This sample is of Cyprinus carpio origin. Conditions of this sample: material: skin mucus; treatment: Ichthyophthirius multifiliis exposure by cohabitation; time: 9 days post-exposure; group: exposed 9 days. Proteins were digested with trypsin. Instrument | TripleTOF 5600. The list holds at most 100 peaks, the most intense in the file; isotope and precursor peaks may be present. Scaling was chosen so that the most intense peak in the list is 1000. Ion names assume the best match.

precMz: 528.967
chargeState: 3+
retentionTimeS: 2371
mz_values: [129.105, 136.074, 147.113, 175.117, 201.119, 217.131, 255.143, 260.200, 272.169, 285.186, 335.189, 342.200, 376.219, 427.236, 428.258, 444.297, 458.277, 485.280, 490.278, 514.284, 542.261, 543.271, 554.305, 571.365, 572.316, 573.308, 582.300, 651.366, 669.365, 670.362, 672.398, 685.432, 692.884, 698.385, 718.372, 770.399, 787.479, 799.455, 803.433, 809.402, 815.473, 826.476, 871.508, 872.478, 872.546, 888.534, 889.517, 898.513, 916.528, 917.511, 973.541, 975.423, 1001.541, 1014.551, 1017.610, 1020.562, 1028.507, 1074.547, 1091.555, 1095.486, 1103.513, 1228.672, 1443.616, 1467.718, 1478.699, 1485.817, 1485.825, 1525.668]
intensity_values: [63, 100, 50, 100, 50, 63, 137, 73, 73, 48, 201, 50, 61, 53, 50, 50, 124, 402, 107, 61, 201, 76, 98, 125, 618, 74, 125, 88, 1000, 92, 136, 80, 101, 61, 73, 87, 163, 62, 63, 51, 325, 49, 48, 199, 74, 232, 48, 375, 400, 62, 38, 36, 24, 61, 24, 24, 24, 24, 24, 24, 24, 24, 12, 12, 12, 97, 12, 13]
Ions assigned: 175.117 y1; 272.169 y2; 428.258 y4; 485.280 y5; 572.316 y6; 669.365 y7; 335.189 y7(2+); 770.399 y8; 1014.551 y10; 692.884 y13(2+); 1485.817 y14; 201.119 b2; 458.277 b4; 571.365 b5; 815.473 b7; 916.528 b8; 255.143 y2-NH3; 554.305 y6-H2O; 651.366 y7-H2O; 898.513 b8-H2O; 787.479 a7; 888.534 a8; 670.362 y7 M+1
Likeliest peptide: VTTRIPFTPSGGVPR - very high
PTMs: none
Formula: C71H117N21O20
Monoisotopic mass: 1583.8784 Da
Backbone bonds with an ion: 11 of 14
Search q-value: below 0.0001
Protein: UDP-glucose 6-dehydrogenase (LOC109093114, A0A8C2FIQ7)
Residues the ladder does not order: T3-R4, P6-F7, G12-V13